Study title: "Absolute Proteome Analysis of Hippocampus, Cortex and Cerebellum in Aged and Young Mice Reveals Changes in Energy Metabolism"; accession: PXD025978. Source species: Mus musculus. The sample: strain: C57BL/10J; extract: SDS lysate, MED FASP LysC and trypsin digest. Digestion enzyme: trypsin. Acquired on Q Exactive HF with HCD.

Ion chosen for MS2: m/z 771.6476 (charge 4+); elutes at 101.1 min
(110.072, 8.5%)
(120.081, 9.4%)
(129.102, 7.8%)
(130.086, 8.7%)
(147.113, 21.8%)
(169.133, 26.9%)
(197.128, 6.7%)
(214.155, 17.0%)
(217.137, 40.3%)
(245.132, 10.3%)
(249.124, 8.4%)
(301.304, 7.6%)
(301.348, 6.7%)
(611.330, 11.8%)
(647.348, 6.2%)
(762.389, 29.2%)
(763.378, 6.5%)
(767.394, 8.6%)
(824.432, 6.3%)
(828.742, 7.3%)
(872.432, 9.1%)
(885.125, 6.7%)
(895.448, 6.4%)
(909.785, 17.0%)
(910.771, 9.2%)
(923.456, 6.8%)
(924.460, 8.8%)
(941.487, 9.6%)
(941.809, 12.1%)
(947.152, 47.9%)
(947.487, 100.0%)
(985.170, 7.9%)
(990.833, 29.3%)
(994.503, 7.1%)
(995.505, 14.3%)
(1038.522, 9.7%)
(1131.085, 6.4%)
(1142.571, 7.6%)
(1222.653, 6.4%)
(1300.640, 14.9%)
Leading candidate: IMSVIREWGSGSDTLRCLALATHDNPLK (0.90)
Mods: none
Formula: C133H219N39O41S2
Monoisotopic mass: 3082.5692 Da
Intensity explained: 58%
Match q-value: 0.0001
Protein's organism: Mus musculus
Observed mass: 3082.561 Da
Order not fixed by the main ion series: S3-V4, I5-A19, T22-N25, P26-L27
Fragment annotation:
(110.072, 8.5%) immonium H
(120.081, 9.4%) ?
(129.102, 7.8%) y_1-H2O
(130.086, 8.7%) y_1-NH3
(147.113, 21.8%) y_1
(169.133, 26.9%) ?
(197.128, 6.7%) ?
(214.155, 17.0%) ?
(217.137, 40.3%) a_2
(245.132, 10.3%) b_2
(249.124, 8.4%) ?
(301.304, 7.6%) ?
(301.348, 6.7%) ?
(611.330, 11.8%) ?
(647.348, 6.2%) ?
(762.389, 29.2%) ?
(763.378, 6.5%) ?
(767.394, 8.6%) precursor-NH3^4
(824.432, 6.3%) y_7
(828.742, 7.3%) ?
(872.432, 9.1%) ?
(885.125, 6.7%) y_24^3
(895.448, 6.4%) y_8
(909.785, 17.0%) b_25^3
(910.771, 9.2%) ?
(923.456, 6.8%) ?
(924.460, 8.8%) ?
(941.487, 9.6%) ?
(941.809, 12.1%) ?
(947.152, 47.9%) y_26^3
(947.487, 100.0%) y_26^3 isotope
(985.170, 7.9%) ?
(990.833, 29.3%) y_27^3
(994.503, 7.1%) b_18-NH3^2
(995.505, 14.3%) ?
(1038.522, 9.7%) b_19^2
(1131.085, 6.4%) ?
(1142.571, 7.6%) b_10-NH3
(1222.653, 6.4%) ?
(1300.640, 14.9%) ?